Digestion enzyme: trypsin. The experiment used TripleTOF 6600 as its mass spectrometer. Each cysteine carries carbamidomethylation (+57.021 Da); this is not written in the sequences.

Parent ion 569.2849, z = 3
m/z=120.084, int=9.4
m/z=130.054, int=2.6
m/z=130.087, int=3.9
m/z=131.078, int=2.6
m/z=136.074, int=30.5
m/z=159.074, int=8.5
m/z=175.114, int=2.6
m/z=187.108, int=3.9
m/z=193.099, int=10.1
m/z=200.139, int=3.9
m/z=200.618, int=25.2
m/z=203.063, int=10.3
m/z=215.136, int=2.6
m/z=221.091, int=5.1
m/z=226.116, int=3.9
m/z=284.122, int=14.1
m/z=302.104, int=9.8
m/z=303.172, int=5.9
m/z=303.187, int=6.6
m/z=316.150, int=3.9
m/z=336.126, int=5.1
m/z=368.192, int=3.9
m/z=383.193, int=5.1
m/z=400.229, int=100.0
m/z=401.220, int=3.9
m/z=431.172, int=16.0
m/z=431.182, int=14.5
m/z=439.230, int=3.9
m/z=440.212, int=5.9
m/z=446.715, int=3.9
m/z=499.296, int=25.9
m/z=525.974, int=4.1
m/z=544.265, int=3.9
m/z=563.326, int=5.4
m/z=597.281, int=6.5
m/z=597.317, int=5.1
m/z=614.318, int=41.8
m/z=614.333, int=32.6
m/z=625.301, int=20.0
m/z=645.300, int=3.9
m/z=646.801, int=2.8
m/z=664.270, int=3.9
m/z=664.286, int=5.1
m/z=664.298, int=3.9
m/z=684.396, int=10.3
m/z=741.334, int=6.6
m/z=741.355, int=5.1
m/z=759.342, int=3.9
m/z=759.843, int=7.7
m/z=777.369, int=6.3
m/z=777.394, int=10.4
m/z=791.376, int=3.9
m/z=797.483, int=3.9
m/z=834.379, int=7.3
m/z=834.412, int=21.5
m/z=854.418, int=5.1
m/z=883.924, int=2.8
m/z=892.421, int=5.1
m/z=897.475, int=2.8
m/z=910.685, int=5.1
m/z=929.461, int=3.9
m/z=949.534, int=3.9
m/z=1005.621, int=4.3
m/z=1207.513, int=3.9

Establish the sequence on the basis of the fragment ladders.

Converting the precursor at m/z 569.2849 (3+) to neutral mass gives 1704.833 Da.

Series: y; read from: C-terminus; start: water plus a proton (19.018):
y1 175.114: +156.096 = R
y? 303.172: +128.058 = a gap that could be Q, or A + G
y? 400.229: +97.057 = P
y? 499.296: +99.067 = V
y? 614.333: +115.037 = D
y? 777.394: +163.061 = Y
y? 834.412: +57.018 = G
Last y -> MH+ (whole peptide): 871.43 = a gap that this step does not resolve

Reading from the N-terminal end, the b series starts at a proton (1.007):
b2 203.063: +202.056 = a gap that could be D + S
b4 431.182: +228.119 = a gap that could be D + L/I, or E + V
b5 544.265: +113.083 = L/I
b6 645.300: +101.035 = T
b? 759.342: +114.042 = a mass that would fit N, or G + G
b? 929.461: +170.119 = a gap that could be A + V, or G + L/I

Across the two ladders, b 759.342 to the complement of y 834.412: 113.09 = L/I

Sequence with mass gaps: [202.056][228.119]LT[114.042]LGYDVP[128.058]R. L stands for leucine or isoleucine, which have the same mass.

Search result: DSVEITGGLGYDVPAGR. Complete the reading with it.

DS weighs 202.059, for the gap of 202.056.
VE weighs 228.111, for the gap of 228.119.
GG weighs 114.043, for the gap of 114.042.
AG weighs 128.059, for the gap of 128.058.
Total: 1704.832 Da calculated, 1704.833 Da from the precursor.

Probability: 0.99
Labelled peaks: 131.078 [int(TG-CO)]; 136.074 [immonium Y]; 159.074 [int(TG)]; 175.114 [y1]; 187.108 [int(SV)]; 193.099 [int(GY-CO)]; 200.618 [y4^2]; 203.063 [b2]; 215.136 [int(IT)]; 221.091 [int(GY)]; 226.116 [int(PAG)]; 284.122 [b3-H2O]; 303.172 [y3]; 316.150 [int(SVE)]; 383.193 [y4-NH3]; 400.229 [y4]; 431.182 [b4]; 499.296 [y5]; 544.265 [b5]; 597.317 [y6-NH3]; 614.333 [y6]; 645.300 [b6]; 741.334 [b8-H2O]; 759.342 [b8]; 777.394 [y7]; 834.412 [y8]; 854.418 [b9-H2O]; 929.461 [b10]; 1207.513 [b12]